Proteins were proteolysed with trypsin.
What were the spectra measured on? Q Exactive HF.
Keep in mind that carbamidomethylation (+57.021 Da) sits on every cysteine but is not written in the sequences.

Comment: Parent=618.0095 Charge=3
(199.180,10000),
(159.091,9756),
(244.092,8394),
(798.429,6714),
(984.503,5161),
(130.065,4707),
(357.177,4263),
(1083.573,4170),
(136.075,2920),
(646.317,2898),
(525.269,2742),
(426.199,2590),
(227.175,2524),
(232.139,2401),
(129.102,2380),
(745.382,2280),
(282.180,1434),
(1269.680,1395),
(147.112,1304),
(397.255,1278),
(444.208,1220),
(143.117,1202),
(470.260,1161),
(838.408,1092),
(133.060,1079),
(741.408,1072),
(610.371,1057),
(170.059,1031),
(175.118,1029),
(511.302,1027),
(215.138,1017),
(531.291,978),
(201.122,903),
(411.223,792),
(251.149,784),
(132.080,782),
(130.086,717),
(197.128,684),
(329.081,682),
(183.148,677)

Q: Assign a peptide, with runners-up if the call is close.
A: IIDQLSVVWGMVNHLK
Confidence: 99%

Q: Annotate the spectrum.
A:
  147.112 y1
  397.255 y3
  511.302 y4
  610.371 y5
  741.408 y6
  798.429 y7
  984.503 y8
  1083.573 y9
  1269.680 y11
  227.175 b2
  470.260 b4
  129.102 y1-18
  130.086 y1-17
  199.180 a2
  201.122 int LS
  244.092 int DQ
  251.149 int HL
  357.177 int IDQ
  444.208 int DQLS
  159.091 imm. W

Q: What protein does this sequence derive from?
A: oligopeptidase A (LOC100776634, I1J4X9), residues 150 to 165.